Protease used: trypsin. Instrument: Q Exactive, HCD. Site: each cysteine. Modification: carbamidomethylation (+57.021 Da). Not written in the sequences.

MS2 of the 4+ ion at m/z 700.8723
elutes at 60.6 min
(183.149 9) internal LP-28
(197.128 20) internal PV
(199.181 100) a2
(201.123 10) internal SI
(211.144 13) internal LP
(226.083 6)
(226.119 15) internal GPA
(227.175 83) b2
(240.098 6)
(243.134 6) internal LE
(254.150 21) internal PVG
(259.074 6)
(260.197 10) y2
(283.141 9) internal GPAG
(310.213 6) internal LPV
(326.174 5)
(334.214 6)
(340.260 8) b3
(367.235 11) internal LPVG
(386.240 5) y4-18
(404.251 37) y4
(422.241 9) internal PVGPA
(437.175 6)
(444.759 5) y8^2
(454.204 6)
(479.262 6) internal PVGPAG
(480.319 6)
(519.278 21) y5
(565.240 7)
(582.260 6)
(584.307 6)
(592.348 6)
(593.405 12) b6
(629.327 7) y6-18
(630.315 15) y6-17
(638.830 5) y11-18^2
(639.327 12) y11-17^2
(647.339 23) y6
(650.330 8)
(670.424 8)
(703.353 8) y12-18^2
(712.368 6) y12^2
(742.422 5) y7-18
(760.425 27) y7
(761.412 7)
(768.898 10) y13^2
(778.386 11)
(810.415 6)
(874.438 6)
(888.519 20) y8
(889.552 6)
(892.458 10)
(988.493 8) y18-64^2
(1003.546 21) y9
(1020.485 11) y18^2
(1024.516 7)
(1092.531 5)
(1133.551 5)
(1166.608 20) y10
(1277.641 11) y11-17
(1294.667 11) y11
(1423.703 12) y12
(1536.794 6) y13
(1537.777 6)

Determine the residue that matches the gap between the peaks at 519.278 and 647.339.
Gap 128.061: glutamine (Q), residue mass 128.059.

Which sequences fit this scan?
LILPVGPAGGNQM(ox)LEQYDKLQDGSIK, 99%